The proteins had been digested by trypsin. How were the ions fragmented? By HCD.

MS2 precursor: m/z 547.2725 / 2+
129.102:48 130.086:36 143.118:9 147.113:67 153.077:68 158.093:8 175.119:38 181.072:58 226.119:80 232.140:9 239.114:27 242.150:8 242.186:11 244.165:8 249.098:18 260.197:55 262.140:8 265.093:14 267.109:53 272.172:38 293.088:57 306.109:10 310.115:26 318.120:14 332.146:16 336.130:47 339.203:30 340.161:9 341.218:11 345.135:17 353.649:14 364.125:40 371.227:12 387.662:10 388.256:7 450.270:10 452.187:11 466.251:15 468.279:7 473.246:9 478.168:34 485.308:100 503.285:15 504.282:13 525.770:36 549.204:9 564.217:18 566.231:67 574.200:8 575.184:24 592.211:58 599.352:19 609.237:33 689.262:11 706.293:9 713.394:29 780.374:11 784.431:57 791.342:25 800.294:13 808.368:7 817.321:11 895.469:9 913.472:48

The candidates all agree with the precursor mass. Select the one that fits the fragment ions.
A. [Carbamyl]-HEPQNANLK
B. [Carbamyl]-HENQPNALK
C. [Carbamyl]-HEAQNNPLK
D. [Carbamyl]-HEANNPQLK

Option D, [Carbamyl]-HEANNPQLK.

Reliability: 0.99
Ions assigned:
y1-18	129.10
y1-17	130.09
y1	147.11
a1	153.08
b1	181.07
int(PQ)	226.12
int(QL)	242.15
y2-18	242.19
y2	260.20
b2	310.12
int(PQL)	339.20
int(NPQ)	340.16
b6-17^2+	345.14
b6^2+	353.65
y3-17	371.23
y3	388.26
y4-17	468.28
b4-17	478.17
y4	485.31
b5-17	592.21
y5	599.35
b5	609.24
b6-17	689.26
b6	706.29
y6	713.39
y7	784.43
b7-17	817.32
y8-18	895.47
y8	913.47